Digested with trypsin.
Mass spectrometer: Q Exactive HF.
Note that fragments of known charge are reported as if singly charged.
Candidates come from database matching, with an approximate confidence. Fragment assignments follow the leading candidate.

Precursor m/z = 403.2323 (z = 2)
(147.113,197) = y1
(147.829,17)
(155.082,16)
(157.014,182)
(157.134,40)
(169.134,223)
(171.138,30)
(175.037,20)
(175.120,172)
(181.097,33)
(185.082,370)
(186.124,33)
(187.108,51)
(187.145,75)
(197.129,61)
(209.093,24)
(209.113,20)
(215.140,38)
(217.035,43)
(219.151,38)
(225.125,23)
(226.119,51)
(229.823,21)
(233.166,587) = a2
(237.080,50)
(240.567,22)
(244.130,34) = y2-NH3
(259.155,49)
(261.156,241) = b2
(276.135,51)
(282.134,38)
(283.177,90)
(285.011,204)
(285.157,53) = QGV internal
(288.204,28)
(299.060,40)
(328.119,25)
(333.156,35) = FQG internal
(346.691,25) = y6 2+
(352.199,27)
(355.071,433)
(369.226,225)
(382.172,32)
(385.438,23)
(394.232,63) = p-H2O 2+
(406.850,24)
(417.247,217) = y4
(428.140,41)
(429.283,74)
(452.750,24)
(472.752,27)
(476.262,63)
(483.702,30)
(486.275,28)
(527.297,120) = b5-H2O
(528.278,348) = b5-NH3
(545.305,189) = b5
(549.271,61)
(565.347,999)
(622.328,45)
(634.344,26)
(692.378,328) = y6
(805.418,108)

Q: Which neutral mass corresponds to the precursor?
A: 804.450 Da, from (m/z − 1.00728) × 2.

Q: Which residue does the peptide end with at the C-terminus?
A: That is lysine (K).

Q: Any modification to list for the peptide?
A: Modifications to report: none.

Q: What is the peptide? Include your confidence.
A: LFQGVNK
Probability correct: 98%

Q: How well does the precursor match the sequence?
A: That is an error of +0.8 ppm, since the calculated m/z is 403.2320.

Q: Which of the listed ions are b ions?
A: b2 and b5.